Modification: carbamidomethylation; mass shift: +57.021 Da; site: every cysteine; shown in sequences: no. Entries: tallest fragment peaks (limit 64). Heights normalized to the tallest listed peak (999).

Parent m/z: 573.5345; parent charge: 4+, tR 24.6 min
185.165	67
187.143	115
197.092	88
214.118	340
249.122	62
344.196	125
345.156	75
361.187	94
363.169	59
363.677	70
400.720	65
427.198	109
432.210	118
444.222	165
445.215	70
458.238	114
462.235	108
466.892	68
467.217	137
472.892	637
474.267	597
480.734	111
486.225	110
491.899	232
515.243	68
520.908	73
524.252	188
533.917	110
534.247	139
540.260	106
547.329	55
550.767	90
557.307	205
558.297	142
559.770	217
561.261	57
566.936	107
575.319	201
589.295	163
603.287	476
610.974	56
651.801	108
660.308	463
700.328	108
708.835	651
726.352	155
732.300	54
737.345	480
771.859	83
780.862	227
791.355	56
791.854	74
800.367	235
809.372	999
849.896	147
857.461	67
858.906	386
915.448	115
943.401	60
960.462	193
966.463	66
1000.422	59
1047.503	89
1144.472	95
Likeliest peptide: VNFTIVGSGPNSASPHHDPTTR
Confidence: very high, 99%
Modifications: none | Chemical formula: C98H151N31O33 | Bond coverage: 17 of 21 | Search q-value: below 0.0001 | Source protein: Putative peptidase (FEAC_01050, A0A0D8FXW7) | Protein positions: 196-217 | Observed mass: 2290.109 Da
Peak identities: {"809.372": "y(16)²⁺", "708.835": "y(13)²⁺", "472.892": "y(13)³⁺", "474.267": "y(4)", "737.345": "y(14)²⁺", "603.287": "y(11)²⁺", "660.308": "y(12)²⁺", "858.906": "y(17)²⁺", "214.118": "b(2)", "800.367": "y(16)-H2O²⁺", "491.899": "y(14)³⁺", "780.862": "y(15)²⁺", "559.770": "y(10)²⁺", "557.307": "b(5)-H2O", "575.319": "b(5)", "960.462": "y(8)", "524.252": "y(9)²⁺", "444.222": "b(4)-H2O", "589.295": "y(5)", "726.352": "y(6)", "849.896": "y(17)-H2O²⁺", "558.297": "b(5)-NH3", "432.210": "y(7)²⁺", "915.448": "y(18)²⁺", "480.734": "y(8)²⁺", "462.235": "b(4)", "651.801": "y(12)-NH3²⁺", "361.187": "b(3)", "550.767": "y(10)-H2O²⁺", "1047.503": "y(9)", "197.092": "b(2)-NH3", "771.859": "y(15)-H2O²⁺", "345.156": "NFT-H2O internal", "520.908": "y(15)³⁺", "363.677": "y(6)²⁺", "515.243": "y(9)-H2O²⁺", "249.122": "FT internal", "363.169": "NFT internal"}

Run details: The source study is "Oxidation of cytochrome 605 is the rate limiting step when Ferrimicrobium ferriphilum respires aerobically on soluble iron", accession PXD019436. The sample was prepared from Ferrimicrobium acidiphilum DSM 19497. Conditions of this sample: strain: DSM 19497; material: cells. Digestion was done with trypsin. The instrument was Orbitrap Fusion, and the fragmentation method was HCD.